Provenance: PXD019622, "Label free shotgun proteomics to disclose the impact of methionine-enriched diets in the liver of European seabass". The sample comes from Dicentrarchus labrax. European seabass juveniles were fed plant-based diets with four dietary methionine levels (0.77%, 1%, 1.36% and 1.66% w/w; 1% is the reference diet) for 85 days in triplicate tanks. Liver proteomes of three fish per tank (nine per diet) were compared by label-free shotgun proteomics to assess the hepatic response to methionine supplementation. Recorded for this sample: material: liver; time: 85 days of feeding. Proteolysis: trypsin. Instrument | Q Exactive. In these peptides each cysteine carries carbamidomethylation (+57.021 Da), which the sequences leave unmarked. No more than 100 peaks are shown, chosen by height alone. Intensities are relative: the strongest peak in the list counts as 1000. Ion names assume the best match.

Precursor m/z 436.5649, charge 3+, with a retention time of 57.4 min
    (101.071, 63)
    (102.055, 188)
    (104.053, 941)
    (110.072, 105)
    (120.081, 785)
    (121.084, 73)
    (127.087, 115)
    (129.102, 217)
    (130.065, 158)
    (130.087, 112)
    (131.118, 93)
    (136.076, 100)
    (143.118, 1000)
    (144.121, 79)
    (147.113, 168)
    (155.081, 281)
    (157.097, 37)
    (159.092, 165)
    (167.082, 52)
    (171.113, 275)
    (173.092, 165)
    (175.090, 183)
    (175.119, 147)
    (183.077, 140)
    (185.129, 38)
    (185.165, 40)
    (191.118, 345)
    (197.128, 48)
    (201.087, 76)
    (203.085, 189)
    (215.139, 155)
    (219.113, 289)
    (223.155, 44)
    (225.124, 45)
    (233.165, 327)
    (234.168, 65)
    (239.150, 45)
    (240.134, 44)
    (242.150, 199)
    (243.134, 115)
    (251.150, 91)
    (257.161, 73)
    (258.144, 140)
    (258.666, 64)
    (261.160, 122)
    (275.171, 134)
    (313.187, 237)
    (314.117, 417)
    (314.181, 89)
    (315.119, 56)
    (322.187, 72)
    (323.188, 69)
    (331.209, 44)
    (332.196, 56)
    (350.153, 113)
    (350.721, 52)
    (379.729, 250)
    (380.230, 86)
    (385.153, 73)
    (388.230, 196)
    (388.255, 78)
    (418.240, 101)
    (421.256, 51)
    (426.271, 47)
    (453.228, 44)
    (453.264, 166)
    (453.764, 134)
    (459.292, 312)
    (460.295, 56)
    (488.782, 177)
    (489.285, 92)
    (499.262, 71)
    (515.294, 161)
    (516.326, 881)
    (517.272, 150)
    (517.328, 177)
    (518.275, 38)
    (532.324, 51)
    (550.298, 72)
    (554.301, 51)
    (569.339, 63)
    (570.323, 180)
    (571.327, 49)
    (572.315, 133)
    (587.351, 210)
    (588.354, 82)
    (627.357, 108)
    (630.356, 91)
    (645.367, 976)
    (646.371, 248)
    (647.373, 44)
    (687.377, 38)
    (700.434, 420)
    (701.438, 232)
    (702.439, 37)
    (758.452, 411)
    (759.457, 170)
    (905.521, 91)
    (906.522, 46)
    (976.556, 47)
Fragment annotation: y(1)+ at 147.11 | y(5)+ at 516.33 | y(5)++ at 258.67 | y(6)+ at 645.37 | y(7)+ at 758.45 | y(7)++ at 379.73 | y(8)+ at 905.52 | y(8)++ at 453.26 | y(9)+ at 976.56 | y(9)++ at 488.78 | y(10)++ at 554.30 | b(2)+ at 201.09 | y(1)-H2O+ at 129.10 | y(1)-NH3+ at 130.09 | y(6)-H2O+ at 627.36 | y(6)-H2O++ at 314.18 | b(2)-H2O+ at 183.08 | b(3)-H2O+ at 314.12 | b(4)-H2O+ at 385.15 | a(1)+ at 102.06 | a(2)+ at 173.09 | internal GV at 157.10 | internal AM-CO at 175.09 | internal AF-CO at 191.12 | internal AM at 203.09 | internal LE-CO at 215.14 | internal AF at 219.11 | internal LE-H2O at 225.12 | internal FL-CO at 233.17 | internal LE at 243.13 | internal FL at 261.16 | internal AFL at 332.20 | internal MAF at 350.15 | M immonium at 104.05 | F immonium at 120.08 | F immonium 13C at 121.08 | internal FL-CO 13C at 234.17 | b(3)-H2O+ 13C at 315.12 | y(7)++ 13C at 380.23 | y(8)++ 13C at 453.76 | y(9)++ 13C at 489.29 | y(5)+ 13C at 517.33 | y(6)+ 13C at 646.37 | y(6)+ 13C2 at 647.37 | y(7)+ 13C at 759.46 | y(8)+ 13C at 906.52
Sequence: EAMAFLEGGVRK
Certainty: 0.99
Not ruled out: none found
Modified residues: none; Chemical formula: C57H94N16O17S; Monoisotopic mass: 1306.6704 Da; Precursor mass error: +1.9 ppm; Explained intensity: 58%; Neutral mass: 1306.673 Da